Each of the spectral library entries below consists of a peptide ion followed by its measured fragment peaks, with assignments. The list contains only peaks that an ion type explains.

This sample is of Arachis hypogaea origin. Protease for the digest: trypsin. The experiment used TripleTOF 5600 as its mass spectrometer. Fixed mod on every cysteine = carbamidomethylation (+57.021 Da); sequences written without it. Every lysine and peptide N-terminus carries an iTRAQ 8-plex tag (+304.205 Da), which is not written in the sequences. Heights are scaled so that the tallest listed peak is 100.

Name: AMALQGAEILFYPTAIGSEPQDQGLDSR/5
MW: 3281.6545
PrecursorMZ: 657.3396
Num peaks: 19
136.076 68 imm. Y
175.120 20 y1
258.108 17 int GAE
262.151 68 y2
305.211 32 tag ion
341.147 19 int PQD
376.244 42 b1
377.182 15 y3
507.284 22 b2
547.282 21 y5
578.327 100 b3
675.338 17 y6
691.409 20 b4
790.362 11 y7
819.464 14 b5
876.497 21 b6
947.536 18 b7
1015.470 20 y9
1076.579 11 b8
Assignment confidence: confident

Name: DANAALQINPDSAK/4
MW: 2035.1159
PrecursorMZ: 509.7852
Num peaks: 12
305.212 40 tag ion
420.238 84 b1
451.314 100 y1
491.272 19 b2
522.352 18 y2
605.310 59 b3
676.354 49 b4
724.414 10 y4
730.358 16 b5-NH3
747.391 43 b5
821.480 21 y5
988.544 14 b7
Assignment confidence: confident

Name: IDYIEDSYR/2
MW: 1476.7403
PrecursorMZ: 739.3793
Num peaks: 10
136.076 52 imm. Y
175.120 54 y1
305.214 36 tag ion
418.301 100 b1
425.213 89 y3
533.323 62 b2
669.271 23 y5
782.376 19 y6
945.432 50 y7
1060.464 14 y8
Assignment confidence: confident

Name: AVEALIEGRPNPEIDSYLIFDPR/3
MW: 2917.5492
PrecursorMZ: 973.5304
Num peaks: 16
136.077 5 imm. Y
175.121 18 y1
255.147 8 y2-NH3
272.173 100 y2
305.214 8 tag ion
376.245 16 b1
475.313 6 b2
604.360 5 b3
622.357 3 b9++
675.400 6 b4
760.436 9 y6
788.485 3 b5
901.563 3 b6
1010.530 4 y8
1225.722 3 b9-H2O
1324.225 4 b21++
Assignment confidence: confident

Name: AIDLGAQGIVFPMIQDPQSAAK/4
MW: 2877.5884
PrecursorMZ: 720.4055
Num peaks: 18
305.212 21 tag ion
376.251 39 b1
451.323 71 y1
489.338 30 b2
522.353 56 y2
585.274 30 int PMIQD
593.386 23 y3
604.364 100 b3
680.416 41 y4
717.456 19 b4
774.464 55 b5
845.499 45 b6
905.535 14 y6
1020.568 15 y7
1030.585 68 b8
1143.683 14 b9
1439.797 31 precursor++
1636.866 13 y12
Assignment confidence: confident